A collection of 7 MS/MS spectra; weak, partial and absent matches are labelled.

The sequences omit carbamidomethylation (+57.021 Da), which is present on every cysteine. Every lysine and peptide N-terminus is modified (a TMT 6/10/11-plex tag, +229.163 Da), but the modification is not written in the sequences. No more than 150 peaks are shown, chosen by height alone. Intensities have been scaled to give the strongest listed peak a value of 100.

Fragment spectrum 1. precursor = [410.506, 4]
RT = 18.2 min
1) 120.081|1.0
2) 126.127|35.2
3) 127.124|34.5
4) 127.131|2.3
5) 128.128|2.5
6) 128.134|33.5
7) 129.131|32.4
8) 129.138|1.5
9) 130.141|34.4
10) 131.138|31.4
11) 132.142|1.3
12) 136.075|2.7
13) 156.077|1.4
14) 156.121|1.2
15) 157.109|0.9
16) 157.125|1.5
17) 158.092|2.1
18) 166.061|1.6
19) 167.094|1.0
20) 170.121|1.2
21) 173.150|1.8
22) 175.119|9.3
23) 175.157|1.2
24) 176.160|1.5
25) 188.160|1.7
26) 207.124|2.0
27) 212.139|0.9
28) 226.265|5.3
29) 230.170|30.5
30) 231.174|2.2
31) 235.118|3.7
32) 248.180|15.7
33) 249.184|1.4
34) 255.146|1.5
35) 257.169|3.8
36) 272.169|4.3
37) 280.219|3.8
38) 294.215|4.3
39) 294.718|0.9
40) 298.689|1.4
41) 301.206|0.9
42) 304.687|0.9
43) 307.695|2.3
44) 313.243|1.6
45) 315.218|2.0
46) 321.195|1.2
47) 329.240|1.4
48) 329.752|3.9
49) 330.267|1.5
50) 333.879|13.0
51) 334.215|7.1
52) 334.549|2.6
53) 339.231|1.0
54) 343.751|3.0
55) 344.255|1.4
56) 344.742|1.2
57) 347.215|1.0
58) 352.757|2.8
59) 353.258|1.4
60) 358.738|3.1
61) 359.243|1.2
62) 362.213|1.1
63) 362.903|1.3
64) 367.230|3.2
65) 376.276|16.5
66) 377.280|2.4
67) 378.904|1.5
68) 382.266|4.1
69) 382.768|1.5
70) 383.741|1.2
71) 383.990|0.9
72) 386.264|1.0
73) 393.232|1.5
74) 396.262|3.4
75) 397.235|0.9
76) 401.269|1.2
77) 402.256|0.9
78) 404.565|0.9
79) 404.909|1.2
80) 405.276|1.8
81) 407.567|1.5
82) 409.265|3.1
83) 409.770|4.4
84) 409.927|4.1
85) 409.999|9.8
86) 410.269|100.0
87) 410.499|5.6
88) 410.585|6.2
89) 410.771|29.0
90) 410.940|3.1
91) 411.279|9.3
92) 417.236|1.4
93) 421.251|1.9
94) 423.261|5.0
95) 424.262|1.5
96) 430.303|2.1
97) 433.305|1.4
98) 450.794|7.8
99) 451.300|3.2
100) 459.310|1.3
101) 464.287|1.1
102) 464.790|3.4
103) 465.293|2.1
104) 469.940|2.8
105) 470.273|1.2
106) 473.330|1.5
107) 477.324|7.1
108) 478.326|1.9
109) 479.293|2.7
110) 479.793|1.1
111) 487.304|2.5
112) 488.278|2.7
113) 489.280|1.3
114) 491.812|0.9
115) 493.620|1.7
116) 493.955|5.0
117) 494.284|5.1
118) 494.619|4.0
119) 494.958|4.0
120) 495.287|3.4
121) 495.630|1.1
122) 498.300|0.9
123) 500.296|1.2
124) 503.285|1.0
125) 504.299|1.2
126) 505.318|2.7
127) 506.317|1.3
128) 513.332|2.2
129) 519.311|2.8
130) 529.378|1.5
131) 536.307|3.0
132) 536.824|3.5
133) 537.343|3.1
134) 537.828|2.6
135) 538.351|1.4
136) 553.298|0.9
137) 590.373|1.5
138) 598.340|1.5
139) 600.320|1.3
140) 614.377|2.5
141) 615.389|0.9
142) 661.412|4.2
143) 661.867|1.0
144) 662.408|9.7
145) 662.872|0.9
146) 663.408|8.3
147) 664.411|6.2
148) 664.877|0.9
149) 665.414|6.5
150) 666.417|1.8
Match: KGFHPHTK 0.70
Labelled peaks: 376.276 is y1 +K, 477.324 is y2 +T, 614.377 is y3 +H, 307.695 is y3++, 294.215 is b1++ +K, 396.262 is b3++ +GF, 464.790 is b4++ +H, 459.310 is y2-H2O, 298.689 is y3-H2O++, 347.215 is y4-H2O++, 120.081 is imm. F, 230.170 is whole tag, 126.127 is reporter ion, 127.124 is reporter ion, 127.131 is reporter ion, 128.128 is reporter ion, 128.134 is reporter ion, 129.131 is reporter ion, 129.138 is reporter ion, 130.141 is reporter ion, 131.138 is reporter ion, 132.142 is reporter ion 13C, 231.174 is whole tag 13C, 294.718 is b1++ 13C, 377.280 is y1 13C, 465.293 is b4++ 13C, 478.326 is y2 13C

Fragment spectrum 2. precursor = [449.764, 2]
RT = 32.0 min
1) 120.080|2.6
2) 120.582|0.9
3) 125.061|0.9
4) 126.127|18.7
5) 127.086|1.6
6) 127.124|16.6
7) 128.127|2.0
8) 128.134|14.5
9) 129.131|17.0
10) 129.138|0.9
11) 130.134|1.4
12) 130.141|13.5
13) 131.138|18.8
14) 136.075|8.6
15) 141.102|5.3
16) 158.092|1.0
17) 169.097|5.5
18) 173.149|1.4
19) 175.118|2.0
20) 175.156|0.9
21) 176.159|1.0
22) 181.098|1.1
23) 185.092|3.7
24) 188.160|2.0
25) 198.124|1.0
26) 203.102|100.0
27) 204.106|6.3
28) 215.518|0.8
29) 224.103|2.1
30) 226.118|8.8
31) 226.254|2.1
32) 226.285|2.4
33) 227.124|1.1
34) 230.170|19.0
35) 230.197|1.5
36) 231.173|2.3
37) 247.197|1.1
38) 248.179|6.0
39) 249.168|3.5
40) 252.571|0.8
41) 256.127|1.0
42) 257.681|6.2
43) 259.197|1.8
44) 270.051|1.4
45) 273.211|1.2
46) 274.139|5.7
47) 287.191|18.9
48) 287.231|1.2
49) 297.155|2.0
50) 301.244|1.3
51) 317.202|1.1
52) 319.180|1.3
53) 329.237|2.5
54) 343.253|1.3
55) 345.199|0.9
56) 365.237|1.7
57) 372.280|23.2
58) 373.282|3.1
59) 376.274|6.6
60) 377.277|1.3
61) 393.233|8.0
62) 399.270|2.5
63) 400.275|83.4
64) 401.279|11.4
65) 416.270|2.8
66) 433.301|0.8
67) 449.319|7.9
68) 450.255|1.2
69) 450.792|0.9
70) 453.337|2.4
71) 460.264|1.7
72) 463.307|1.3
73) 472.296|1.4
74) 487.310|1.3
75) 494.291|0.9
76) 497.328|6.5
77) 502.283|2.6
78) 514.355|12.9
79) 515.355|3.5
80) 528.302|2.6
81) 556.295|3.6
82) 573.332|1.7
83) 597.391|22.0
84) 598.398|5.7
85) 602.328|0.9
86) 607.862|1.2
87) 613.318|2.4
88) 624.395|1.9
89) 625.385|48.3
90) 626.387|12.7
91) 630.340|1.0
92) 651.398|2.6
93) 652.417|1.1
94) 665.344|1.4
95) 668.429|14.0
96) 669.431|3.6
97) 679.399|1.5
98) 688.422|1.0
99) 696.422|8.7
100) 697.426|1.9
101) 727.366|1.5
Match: GLPQAPS 0.55
Labelled peaks: 203.102 is y2 +PS, 274.139 is y3 +A, 287.191 is b1 +G, 400.275 is b2 +L, 497.328 is b3 +P, 625.385 is b4 +Q, 696.422 is b5 +A, 185.092 is y2-H2O, 256.127 is y3-H2O, 679.399 is b5-NH3, 259.197 is a1, 372.280 is a2, 597.391 is a4, 668.429 is a5, 141.102 is internal AP-CO, 169.097 is internal AP, 198.124 is internal PQ-CO, 226.118 is internal PQ, 297.155 is internal PQA, 230.170 is whole tag, 126.127 is reporter ion, 127.124 is reporter ion, 128.127 is reporter ion, 128.134 is reporter ion, 129.131 is reporter ion, 129.138 is reporter ion, 130.134 is reporter ion, 130.141 is reporter ion, 131.138 is reporter ion, 204.106 is y2 13C, 227.124 is internal PQ 13C, 231.173 is whole tag 13C, 373.282 is a2 13C, 401.279 is b2 13C, 598.398 is a4 13C, 626.387 is b4 13C, 669.431 is a5 13C, 697.426 is b5 13C

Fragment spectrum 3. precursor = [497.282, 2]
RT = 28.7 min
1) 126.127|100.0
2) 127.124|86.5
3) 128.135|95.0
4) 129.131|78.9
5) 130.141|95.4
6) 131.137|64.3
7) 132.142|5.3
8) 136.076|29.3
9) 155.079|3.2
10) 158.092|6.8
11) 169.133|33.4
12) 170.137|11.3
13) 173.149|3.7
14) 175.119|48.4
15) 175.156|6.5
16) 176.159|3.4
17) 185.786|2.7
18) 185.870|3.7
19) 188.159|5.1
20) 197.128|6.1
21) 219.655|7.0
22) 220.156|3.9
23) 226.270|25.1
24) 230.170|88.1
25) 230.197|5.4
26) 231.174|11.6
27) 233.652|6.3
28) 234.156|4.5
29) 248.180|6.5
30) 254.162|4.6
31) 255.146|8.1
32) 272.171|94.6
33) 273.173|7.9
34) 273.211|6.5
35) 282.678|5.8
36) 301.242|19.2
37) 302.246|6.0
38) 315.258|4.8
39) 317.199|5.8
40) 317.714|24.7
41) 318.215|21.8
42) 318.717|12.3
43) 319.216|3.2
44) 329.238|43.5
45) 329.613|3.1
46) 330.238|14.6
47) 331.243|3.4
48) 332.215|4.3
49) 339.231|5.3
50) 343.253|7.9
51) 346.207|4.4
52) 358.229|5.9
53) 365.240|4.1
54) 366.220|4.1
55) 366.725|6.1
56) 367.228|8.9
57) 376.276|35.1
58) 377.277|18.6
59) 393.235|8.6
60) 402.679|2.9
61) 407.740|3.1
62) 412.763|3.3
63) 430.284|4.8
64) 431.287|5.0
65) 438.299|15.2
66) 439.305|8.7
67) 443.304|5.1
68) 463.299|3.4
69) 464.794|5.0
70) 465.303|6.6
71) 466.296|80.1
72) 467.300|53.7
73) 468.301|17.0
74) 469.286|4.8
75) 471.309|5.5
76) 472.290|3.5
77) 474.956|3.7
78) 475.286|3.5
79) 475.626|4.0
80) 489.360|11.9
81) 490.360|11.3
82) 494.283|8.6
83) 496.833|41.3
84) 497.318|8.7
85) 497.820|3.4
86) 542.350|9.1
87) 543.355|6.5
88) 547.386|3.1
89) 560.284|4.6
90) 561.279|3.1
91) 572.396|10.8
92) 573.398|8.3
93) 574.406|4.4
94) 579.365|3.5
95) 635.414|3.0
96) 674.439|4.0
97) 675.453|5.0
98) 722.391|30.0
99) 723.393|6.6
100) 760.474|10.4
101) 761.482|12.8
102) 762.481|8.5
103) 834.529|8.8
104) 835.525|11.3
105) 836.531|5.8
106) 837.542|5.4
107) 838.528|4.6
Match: none found

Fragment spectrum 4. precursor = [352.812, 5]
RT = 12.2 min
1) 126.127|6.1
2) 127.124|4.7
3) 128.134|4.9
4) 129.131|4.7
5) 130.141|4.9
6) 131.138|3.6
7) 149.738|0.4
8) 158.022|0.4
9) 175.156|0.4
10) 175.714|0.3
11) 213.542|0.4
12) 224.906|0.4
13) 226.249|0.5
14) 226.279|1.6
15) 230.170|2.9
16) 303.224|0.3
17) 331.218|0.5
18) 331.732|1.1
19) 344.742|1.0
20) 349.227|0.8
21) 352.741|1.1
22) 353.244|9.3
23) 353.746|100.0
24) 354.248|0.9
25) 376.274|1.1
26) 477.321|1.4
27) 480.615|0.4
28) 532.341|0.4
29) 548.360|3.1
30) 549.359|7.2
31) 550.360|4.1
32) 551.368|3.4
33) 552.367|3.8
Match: unknown

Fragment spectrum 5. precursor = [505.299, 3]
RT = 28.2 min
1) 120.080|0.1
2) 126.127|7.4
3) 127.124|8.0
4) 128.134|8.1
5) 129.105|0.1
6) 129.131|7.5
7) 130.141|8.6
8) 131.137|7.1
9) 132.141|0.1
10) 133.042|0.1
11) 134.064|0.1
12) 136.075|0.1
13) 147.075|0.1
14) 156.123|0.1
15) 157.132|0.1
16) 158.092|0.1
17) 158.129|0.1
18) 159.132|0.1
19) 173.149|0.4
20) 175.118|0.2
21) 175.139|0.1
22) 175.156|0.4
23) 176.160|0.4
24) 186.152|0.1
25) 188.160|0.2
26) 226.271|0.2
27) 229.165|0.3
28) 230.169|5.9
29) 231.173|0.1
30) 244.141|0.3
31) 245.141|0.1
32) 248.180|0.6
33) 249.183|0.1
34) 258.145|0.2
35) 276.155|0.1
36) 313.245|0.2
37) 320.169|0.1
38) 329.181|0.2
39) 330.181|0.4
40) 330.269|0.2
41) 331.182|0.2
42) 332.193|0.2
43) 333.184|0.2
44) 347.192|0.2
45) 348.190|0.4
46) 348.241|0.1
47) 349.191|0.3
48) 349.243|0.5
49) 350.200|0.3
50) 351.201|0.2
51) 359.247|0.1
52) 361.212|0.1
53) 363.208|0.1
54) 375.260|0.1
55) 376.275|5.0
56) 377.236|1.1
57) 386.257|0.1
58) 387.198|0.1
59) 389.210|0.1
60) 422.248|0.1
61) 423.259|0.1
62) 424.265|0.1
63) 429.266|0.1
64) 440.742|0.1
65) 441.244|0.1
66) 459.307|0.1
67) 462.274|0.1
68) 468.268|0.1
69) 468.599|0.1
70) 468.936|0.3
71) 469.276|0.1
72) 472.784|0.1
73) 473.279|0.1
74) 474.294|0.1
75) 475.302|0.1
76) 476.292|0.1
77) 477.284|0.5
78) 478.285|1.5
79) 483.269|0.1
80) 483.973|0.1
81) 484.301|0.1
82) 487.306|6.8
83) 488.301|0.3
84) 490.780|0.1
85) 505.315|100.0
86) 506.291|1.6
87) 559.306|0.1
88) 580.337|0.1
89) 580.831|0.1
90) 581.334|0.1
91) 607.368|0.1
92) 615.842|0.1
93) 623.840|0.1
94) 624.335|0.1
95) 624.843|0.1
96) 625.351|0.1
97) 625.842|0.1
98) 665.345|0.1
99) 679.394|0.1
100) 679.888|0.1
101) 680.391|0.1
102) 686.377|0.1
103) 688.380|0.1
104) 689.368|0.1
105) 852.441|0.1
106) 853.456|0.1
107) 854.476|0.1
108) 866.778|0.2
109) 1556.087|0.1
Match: not identified

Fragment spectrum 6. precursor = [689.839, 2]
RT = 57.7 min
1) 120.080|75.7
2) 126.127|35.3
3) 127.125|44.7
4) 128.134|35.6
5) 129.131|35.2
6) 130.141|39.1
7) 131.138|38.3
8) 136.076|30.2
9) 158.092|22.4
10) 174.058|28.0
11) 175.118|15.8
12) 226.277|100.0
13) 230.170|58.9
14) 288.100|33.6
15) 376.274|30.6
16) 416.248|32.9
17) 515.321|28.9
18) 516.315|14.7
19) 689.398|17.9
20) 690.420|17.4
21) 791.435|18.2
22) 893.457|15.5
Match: no peptide assigned

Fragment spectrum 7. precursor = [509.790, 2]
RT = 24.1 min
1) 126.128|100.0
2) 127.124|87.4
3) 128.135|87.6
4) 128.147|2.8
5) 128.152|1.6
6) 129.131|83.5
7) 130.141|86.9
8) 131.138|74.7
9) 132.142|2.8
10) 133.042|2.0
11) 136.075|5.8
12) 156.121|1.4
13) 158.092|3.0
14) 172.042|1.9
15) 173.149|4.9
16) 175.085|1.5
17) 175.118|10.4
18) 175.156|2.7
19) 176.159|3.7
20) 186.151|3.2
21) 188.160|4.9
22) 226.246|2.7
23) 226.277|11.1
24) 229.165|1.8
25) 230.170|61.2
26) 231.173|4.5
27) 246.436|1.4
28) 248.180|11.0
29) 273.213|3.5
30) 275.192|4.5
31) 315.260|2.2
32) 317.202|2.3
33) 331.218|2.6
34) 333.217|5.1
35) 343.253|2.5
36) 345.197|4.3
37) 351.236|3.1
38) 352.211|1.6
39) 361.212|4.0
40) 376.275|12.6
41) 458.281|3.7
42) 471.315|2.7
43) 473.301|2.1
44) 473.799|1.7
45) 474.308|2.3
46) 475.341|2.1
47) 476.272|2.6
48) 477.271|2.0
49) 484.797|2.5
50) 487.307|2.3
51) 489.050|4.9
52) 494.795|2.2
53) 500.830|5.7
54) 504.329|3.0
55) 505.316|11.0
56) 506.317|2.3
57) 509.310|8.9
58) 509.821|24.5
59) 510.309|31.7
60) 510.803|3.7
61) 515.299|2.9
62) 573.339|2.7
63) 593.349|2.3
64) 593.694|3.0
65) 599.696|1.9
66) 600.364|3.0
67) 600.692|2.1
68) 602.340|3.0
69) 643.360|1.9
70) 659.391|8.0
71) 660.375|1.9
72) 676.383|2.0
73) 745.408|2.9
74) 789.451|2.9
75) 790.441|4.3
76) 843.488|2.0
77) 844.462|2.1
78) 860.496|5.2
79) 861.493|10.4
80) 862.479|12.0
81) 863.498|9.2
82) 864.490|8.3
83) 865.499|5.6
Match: no peptide assigned

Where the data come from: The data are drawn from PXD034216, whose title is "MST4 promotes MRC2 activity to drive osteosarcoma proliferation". Species: Homo sapiens. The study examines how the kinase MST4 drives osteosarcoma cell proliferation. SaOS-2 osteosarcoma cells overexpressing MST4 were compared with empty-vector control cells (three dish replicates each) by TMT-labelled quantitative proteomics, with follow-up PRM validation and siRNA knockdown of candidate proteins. Sample conditions: strain: SaOS-2; material: osteosarcoma cells; tmt mix: MST4 overexpression and empty vector control, three replicates each. The protease here was trypsin. Instrument: Orbitrap Fusion (fragmentation by HCD).